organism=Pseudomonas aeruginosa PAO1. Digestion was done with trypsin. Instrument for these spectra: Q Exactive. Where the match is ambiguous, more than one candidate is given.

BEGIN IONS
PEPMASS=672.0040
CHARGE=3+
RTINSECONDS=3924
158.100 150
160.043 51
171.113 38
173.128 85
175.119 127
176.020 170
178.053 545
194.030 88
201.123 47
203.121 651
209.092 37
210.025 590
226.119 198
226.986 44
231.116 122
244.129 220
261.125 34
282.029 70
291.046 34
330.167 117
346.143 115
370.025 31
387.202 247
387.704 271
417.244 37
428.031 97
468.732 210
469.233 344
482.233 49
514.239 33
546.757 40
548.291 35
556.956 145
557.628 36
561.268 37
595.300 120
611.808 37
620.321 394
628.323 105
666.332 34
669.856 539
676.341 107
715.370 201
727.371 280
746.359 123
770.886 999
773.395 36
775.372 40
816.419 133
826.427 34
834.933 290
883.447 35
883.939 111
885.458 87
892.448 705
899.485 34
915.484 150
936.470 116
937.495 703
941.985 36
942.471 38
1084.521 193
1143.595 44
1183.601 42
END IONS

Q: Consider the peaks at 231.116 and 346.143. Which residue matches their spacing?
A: Subtraction gives 115.027, which matches the residue mass of aspartate (D) (115.027).

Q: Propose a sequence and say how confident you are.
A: MVDKSDVPALQNC(+57.02)PQRR
Conf.: 99%
Next best: none found

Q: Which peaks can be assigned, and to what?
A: 175.119: y1; 203.121: a2; 226.119: int(PQ); 231.116: b2; 244.129: int(DK); 346.143: b3; 556.956: y14^3+; 561.268: b5; 595.300: y15^3+; 611.808: y10-NH3^2+; 620.321: y10^2+; 628.323: y16^3+; 666.332: p-NH3^3+; 669.856: y11^2+; 727.371: y12^2+; 770.886: y13^2+; 775.372: b7; 826.427: y14-NH3^2+; 834.933: y14^2+; 883.447: y15-H2O^2+; 883.939: y15-NH3^2+; 892.448: y15^2+; 941.985: y16^2+